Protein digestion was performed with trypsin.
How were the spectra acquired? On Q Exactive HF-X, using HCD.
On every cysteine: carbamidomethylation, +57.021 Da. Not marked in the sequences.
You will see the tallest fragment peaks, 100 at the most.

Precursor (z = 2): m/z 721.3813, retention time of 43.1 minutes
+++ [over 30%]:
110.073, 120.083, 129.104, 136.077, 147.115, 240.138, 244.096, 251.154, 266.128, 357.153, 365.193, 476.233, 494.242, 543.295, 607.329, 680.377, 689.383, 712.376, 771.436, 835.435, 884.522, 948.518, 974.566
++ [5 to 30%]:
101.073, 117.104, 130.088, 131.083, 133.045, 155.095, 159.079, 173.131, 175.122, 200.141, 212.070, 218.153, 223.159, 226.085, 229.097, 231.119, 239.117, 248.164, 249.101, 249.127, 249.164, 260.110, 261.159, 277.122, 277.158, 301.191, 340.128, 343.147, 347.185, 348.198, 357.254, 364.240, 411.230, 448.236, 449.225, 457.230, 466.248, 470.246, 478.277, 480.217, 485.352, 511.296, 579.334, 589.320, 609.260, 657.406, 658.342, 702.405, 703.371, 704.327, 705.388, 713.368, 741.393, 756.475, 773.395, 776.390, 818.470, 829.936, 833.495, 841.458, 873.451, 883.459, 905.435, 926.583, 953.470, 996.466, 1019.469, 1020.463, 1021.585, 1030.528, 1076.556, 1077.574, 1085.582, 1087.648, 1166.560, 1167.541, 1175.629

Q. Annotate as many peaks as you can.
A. 110.073: H immonium | 129.104: y1-18 | 130.088: y1-17 | 147.115: y1 | 200.141: y2-18 | 218.153: y2 | 226.085: b2-18 | 244.096: b2 | 301.191: y3-64 | 364.240: internal IHI | 365.193: y3 | 466.248: y8-17^2 | 476.233: b4-18 | 480.217: y4 | 494.242: b4 | 511.296: y9-64^2 | 543.295: y9^2 | 579.334: a5 | 589.320: b5-18 | 607.329: b5 | 609.260: y5 | 689.383: precursor-64^2 | 702.405: b6-18 | 712.376: precursor-18^2 | 771.436: y7-64 | 833.495: b7 | 835.435: y7 | 884.522: y8-64 | 948.518: y8 | 1021.585: y9-64 | 1077.574: b9 | 1085.582: y9

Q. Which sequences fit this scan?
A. ENIHIILEDM(ox)AK
Estimated confidence: firm, 99%
Another precursor seems to contribute: GTVCSLGDNDAM(ox)GLVGDKPLK, charge 3, m/z 721.70; its peaks: 159.079: b2 | 357.254: y3 | 485.352: y4 | 657.406: y6 | 756.475: y7 | 926.583: y9